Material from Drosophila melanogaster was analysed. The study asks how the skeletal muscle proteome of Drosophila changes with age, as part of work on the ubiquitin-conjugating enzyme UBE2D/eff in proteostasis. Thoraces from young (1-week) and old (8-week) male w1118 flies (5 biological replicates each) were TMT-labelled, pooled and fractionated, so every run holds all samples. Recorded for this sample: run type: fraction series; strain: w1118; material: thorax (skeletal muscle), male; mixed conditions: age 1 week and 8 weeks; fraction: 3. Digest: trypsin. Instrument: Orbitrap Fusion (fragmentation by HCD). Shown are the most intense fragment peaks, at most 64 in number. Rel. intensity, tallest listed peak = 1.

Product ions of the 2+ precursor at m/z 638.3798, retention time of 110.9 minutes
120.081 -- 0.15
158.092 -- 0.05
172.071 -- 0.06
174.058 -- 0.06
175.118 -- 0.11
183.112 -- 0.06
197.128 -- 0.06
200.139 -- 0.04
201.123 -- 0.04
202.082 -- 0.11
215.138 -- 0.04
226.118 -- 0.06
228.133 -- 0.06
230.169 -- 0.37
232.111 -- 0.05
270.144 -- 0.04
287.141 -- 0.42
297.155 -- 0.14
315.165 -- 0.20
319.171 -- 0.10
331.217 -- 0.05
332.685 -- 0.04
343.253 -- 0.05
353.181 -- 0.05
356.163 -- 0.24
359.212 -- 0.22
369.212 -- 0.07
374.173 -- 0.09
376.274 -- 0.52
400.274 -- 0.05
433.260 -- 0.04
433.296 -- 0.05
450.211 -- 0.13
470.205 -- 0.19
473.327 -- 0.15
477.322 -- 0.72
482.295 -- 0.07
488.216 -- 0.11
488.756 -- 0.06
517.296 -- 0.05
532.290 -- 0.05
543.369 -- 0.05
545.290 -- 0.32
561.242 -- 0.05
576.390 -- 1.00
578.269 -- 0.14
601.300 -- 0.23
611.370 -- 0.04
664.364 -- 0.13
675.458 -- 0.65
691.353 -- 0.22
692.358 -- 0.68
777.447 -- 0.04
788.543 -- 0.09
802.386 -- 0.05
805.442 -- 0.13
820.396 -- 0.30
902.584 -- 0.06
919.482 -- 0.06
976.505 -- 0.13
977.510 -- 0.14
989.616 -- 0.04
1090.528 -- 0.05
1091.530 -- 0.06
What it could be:
#1 [Acetyl]-MLSNLVVTK[TMT6plex], probability 0.99
Modified residues: acetylation on the N-terminus and a TMT 6/10/11-plex tag on K9
Formula: C54[13C]4H103N12[15N]O16S
Calculated mass: 1274.7471 Da
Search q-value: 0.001
Protein match: Elongator complex protein 5 (Elp5, Q24050)
Position in protein: 1-9
Organism: Drosophila melanogaster
Stretches of unproven order: none
What each peak is: {"y1": 376.27, "y2": 477.32, "y3": 576.39, "y4": 675.46, "y5": 788.54, "y6": 902.58, "y7": 989.62, "b1": 174.06, "b2": 287.14, "b3": 374.17, "b4": 488.22, "b5": 601.30, "b3-H2O": 356.16, "b4-H2O": 470.21, "LS-H2O internal": 183.11, "NL-CO internal": 200.14, "LS internal": 201.12, "SN internal": 202.08, "NL internal": 228.13, "LSN-H2O internal": 297.16, "LSN internal": 315.17, "intact tag": 230.17}